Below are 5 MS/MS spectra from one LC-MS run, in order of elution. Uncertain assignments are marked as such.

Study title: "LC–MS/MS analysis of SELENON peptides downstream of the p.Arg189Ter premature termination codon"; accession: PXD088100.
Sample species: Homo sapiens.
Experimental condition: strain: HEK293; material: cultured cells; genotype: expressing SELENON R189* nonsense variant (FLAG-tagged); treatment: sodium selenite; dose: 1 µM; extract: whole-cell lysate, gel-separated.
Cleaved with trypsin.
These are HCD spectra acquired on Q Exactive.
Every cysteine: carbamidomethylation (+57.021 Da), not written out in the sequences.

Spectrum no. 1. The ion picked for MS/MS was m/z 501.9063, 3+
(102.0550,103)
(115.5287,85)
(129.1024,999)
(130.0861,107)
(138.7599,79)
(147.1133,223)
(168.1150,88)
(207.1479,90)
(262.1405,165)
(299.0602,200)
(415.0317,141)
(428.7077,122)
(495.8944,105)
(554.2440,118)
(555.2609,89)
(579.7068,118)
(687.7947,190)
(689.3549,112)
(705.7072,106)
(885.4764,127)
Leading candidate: KGSSATDSSKYEDK as its M+1 isotope, probability 0.90
Species: Homo sapiens
Peak identities:
102.0550 imm E
129.1024 y1-H2O
130.0861 y1-NH3
147.1133 y1
168.1150 b2-H2O
262.1405 y2
428.7077 y7++
495.8944 parent-NH3+++
554.2440 y4

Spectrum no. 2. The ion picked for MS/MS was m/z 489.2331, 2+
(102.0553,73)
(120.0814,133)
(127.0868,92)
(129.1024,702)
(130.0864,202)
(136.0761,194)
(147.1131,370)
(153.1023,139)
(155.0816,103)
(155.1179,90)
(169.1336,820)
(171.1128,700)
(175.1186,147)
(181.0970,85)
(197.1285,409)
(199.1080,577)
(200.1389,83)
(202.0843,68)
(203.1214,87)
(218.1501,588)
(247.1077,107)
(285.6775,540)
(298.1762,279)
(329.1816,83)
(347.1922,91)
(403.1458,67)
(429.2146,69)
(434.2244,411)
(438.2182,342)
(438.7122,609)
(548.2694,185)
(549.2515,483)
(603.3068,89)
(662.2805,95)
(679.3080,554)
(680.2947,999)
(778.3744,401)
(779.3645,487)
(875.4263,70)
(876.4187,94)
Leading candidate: TPVMN[Deamidated]SEAK, probability 0.98
Species: Homo sapiens
Peak identities:
102.0553 imm E
129.1024 y1-H2O
130.0864 y1-NH3
147.1131 y1
169.1336 int(PV-CO)
171.1128 a2
181.0970 b2-H2O
197.1285 int(PV)
199.1080 b2
200.1389 y2-H2O
218.1501 y2
298.1762 b3
329.1816 y3-H2O
347.1922 y3
403.1458 int(N[Deamidated]SEA)
429.2146 b4
434.2244 y4
438.7122 y8++
549.2515 y5
662.2805 y6-H2O
680.2947 y6
779.3645 y7
876.4187 y8

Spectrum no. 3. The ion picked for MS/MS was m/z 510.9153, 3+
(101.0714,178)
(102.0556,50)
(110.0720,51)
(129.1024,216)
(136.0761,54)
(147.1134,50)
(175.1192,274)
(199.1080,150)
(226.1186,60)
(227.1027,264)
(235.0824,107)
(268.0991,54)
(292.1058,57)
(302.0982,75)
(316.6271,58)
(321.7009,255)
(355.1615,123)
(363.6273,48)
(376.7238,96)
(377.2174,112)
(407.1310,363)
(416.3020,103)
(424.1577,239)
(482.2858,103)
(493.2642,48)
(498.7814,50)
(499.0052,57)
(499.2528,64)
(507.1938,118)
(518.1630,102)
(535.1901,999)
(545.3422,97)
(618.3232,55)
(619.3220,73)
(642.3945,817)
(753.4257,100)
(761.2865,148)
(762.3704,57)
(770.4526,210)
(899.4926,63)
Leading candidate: HN[Ammonia-loss]GDQPEQPELKR, probability 0.70; alternatively none of these, probability 0.30
Peak identities:
101.0714 imm Q
102.0556 imm E
110.0720 imm H
175.1192 y1
199.1080 int(PE-CO)
226.1186 int(QP)
227.1027 int(PE)
235.0824 b2
268.0991 b5++
292.1058 b3
316.6271 b6++
321.7009 y5++
355.1615 int(QPE)
376.7238 y6-H2O++
377.2174 y6-NH3++
407.1310 b4
416.3020 y3
498.7814 y8++
507.1938 a5
518.1630 b5-NH3
535.1901 b5
545.3422 y4
642.3945 y5
753.4257 y6-NH3
761.2865 b7
770.4526 y6
899.4926 y7

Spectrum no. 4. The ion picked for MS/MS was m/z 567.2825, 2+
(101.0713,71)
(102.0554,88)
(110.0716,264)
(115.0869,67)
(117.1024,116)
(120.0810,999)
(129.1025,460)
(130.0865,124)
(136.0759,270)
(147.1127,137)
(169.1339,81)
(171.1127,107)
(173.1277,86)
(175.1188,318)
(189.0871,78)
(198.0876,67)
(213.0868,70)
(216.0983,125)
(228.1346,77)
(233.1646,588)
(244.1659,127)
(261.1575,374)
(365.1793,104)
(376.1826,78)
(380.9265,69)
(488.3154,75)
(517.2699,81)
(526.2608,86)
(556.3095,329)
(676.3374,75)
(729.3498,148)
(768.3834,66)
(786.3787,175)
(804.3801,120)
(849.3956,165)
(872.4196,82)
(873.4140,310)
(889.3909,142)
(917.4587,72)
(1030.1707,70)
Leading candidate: LFSGPNAANN[Deamidated]K, probability 0.90; alternatively LFSGPNAAN[Deamidated]NK, probability 0.10
The fragments leave the site open.
Species: Homo sapiens
Peak identities under the best match:
120.0810 imm F
129.1025 y1-H2O
130.0865 y1-NH3
147.1127 y1
233.1646 a2
261.1575 b2
365.1793 y7++
376.1826 y3
729.3498 y7
786.3787 y8
872.4196 b9
873.4140 y9

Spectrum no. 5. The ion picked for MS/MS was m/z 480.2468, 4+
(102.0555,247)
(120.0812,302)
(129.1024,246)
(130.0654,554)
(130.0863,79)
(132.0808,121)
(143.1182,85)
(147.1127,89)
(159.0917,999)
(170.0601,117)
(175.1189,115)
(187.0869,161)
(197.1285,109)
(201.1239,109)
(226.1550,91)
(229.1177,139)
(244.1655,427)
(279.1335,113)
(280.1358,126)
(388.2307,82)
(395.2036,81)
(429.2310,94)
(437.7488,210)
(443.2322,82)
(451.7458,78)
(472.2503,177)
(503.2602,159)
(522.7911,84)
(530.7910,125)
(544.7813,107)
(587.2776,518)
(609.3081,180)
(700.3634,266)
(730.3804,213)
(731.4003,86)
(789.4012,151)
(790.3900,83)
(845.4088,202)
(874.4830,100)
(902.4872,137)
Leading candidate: RKGFNEGLWEIDNNPK as its M+1 isotope, probability 0.99
Species: Homo sapiens
Peak identities:
102.0555 imm E
120.0812 imm F
129.1024 y1-H2O
130.0863 y1-NH3
147.1127 y1
159.0917 imm W
201.1239 int(ID-CO)
226.1550 y2-H2O
229.1177 int(ID)
244.1655 y2
395.2036 b7++
443.2322 b8-NH3++
451.7458 b8++
472.2503 y4
544.7813 b9++
587.2776 y5
609.3081 b10++
700.3634 y6
789.4012 b7
874.4830 a8
902.4872 b8